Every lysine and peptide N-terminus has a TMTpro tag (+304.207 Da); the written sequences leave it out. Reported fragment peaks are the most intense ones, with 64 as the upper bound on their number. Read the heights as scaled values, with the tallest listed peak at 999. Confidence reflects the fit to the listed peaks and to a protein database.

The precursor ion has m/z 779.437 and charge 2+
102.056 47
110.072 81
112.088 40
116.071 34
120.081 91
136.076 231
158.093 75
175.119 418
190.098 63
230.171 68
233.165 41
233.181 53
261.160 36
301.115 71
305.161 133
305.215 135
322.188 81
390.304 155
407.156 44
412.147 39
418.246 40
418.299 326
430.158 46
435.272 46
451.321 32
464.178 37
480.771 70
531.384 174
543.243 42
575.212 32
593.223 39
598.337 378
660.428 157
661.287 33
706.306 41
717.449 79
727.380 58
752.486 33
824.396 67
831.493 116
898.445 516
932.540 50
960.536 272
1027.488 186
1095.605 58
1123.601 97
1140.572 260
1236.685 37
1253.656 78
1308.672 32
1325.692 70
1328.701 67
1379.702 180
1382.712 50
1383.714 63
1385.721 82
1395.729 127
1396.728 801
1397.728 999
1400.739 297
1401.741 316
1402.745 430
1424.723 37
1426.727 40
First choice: LIEGNEYIFR, probability 50%; alternatively LLEGNEYIFR, probability 50%
The sequence fits with Ile and with Leu.
Neutral mass: 1556.859 Da
What each peak is (best match):
102.056 47 E immonium
110.072 81 unknown
112.088 40 R-NH3 immonium
116.071 34 unknown
120.081 91 F immonium
136.076 231 Y immonium
158.093 75 y(1)-NH3
175.119 418 y(1)
190.098 63 unknown
230.171 68 unknown
233.165 41 int IF-CO
233.181 53 unknown
261.160 36 int IF
301.115 71 int EGN
305.161 133 y(2)-NH3
305.215 135 intact tag
322.188 81 y(2)
390.304 155 a(1)
407.156 44 int NEY
412.147 39 unknown
418.246 40 y(3)-NH3
418.299 326 b(1)
430.158 46 int EGNE
435.272 46 y(3)
451.321 32 unknown
464.178 37 int GNEY
480.771 70 unknown
531.384 174 b(2)
543.243 42 unknown
575.212 32 unknown
593.223 39 unknown
598.337 378 y(4)
660.428 157 b(3)
661.287 33 unknown
706.306 41 unknown
717.449 79 b(4)
727.380 58 y(5)
752.486 33 unknown
824.396 67 y(6)-NH3
831.493 116 b(5)
898.445 516 y(7)
932.540 50 a(6)
960.536 272 b(6)
1027.488 186 y(8)
1095.605 58 a(7)
1123.601 97 b(7)
1140.572 260 y(9)
1236.685 37 b(8)
1253.656 78 unknown
1308.672 32 unknown
1325.692 70 unknown
1328.701 67 unknown
1379.702 180 unknown
1382.712 50 unknown
1383.714 63 unknown
1385.721 82 unknown
1395.729 127 unknown
1396.728 801 unknown
1397.728 999 unknown
1400.739 297 unknown
1401.741 316 unknown
1402.745 430 unknown
1424.723 37 unknown
1426.727 40 unknown

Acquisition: The analysed material came from Mus musculus. Sample conditions: material: heart tissue; fraction: 40. Proteins were digested with trypsin. Instrument: Q Exactive HF, HCD.